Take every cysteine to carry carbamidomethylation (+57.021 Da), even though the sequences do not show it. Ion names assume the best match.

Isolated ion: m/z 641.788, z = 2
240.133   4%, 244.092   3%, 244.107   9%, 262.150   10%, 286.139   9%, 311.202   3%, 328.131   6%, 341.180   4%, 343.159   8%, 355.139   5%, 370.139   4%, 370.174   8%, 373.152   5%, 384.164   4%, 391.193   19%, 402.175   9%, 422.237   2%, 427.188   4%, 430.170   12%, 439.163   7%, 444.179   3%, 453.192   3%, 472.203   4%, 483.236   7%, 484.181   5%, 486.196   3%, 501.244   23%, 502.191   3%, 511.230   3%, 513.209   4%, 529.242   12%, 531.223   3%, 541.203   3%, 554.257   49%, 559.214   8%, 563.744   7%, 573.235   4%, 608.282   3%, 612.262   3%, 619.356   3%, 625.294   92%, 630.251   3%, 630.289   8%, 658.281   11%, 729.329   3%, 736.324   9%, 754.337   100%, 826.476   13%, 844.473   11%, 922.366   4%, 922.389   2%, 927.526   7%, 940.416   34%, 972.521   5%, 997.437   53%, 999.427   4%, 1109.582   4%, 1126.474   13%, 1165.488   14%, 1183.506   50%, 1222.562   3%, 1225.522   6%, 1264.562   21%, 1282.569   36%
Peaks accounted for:
262.150: y2 +SR
391.193: y3 +E
554.257: y4 +Y
625.294: y5 +A
754.337: y6 +E
940.416: y7 +W
997.437: y8 +G
1126.474: y9 +E
563.744: y9++
1183.506: y10 +G
286.139: b3 +VGE
343.159: b4 +G
529.242: b5 +W
658.281: b6 +E
729.329: b7 +A
736.324: y6-H2O
1165.488: y10-H2O
511.230: b5-H2O
501.244: a5
630.289: a6
1282.569: prec
244.092: int GEG
244.107: int GW
355.139: int EGW-H2O
373.152: int EGW
430.170: int GEGW
502.191: int EGWE
Peptide candidates:
* VGEGWEAYESR	very strong
Formula: C56H79N15O20 | Monoisotopic mass: 1281.5626 Da | Bonds covered: 9 of 10 | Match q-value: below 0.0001 | Taxon: Caulobacter vibrioides | Order not shown by the fragments: S10-R11

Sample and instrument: Sample origin: Caulobacter vibrioides NA1000. Conditions of this sample: strain: NA1000; material: whole cells. The sample was digested using trypsin. Instrument | timsTOF Pro.